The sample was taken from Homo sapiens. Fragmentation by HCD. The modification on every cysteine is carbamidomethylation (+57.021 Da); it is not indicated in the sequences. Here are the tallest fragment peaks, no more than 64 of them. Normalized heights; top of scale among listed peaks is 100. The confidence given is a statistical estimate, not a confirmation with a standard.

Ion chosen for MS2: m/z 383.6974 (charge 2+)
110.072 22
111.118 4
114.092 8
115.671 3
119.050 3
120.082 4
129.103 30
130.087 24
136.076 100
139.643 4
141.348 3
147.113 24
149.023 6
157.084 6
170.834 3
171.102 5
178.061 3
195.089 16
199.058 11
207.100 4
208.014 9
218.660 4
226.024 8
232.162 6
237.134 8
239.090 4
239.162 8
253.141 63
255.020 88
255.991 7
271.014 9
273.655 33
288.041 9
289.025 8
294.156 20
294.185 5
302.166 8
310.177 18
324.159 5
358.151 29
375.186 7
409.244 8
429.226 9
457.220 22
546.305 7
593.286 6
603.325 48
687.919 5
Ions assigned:
immonium H: 110.072
y1-H2O+: 129.103
y1-NH3+: 130.087
immonium Y: 136.076
y1+: 147.113
int GH: 195.089
int HV: 237.134
y4++: 273.655
int GHV: 294.156
y5++: 302.166
y2+: 310.177
b3+: 358.151
p-NH3++: 375.186
y3+: 409.244
a4+: 429.226
b4+: 457.220
y4+: 546.305
y5+: 603.325
Top hit: YGHVYK
ID confidence: almost certain, 98%
Modifications: none | Formula: C37H51N9O9 | Theoretical neutral mass: 765.3810 Da | Precursor mass error: -0.9 ppm | Bond coverage: 5 of 5 | Order not shown by the fragments: none